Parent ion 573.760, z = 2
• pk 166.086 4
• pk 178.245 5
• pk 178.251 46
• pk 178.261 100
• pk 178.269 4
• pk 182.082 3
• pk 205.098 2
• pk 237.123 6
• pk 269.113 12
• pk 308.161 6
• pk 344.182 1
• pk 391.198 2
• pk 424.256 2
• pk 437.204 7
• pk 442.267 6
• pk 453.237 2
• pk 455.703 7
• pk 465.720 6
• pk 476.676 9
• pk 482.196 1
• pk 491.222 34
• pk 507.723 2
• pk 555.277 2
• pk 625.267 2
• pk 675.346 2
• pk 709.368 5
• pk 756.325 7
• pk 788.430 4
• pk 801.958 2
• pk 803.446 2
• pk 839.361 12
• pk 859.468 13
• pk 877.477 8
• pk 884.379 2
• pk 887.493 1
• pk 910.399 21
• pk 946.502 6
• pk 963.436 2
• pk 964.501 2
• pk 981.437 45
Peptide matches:
* YVQSM[Oxidation]DVAAF (confidence 99%)
Chemical formula: C51H75N11O17S; Monoisotopic mass: 1145.5063 Da; Intensity explained: 26%; Cleavages seen: 6 of 9; Protein: Elongation factor 1-beta (EEF1B2, P24534)
Fragment annotation:
y1	166.086
y2	237.123
y3	308.161
b3	391.198
b5	625.267
y7	756.325
b7	839.361
y8	884.379
b8	910.399
b9	981.437

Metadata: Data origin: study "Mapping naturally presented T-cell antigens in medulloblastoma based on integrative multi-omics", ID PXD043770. Sample origin: Homo sapiens. Sample conditions: material: brain tumor tissue; clinical group: medulloblastoma; extract: HLA class I immunoprecipitation (W6/32). These peptides were analyzed without prior protease digestion. Instrument: Orbitrap Fusion Lumos (fragmentation by CID).